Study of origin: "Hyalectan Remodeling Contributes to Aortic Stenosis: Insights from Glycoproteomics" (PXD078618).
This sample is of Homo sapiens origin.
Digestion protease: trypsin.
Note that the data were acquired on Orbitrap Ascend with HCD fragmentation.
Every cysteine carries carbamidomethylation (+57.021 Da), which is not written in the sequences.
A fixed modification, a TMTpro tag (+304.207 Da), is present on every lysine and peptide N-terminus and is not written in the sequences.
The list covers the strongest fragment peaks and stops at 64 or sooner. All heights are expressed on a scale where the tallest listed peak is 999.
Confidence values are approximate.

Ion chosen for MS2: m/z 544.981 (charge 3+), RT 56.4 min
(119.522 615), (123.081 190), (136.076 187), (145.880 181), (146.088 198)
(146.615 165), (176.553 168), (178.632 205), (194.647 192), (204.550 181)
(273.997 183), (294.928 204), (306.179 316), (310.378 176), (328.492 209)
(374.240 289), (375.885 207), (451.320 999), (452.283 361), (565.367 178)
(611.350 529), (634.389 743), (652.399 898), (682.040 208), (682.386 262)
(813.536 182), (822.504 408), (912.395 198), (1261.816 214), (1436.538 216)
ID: FISLGEACK (99%)
Mods: only the fixed ones
Calculated mass: 1631.9202 Da
Backbone bonds with an ion: 7 of 8
Source protein: Complement C3 (C3, P01024)
Location: 713-721
Organism: Homo sapiens
Residues whose order the peaks leave open: L4-G5
Peak identities:
y2 2+: 306.179
y1: 451.320
b1: 452.283
b2: 565.367
y2: 611.350
b3-H2O: 634.389
b3: 652.399
y3: 682.386
b5: 822.504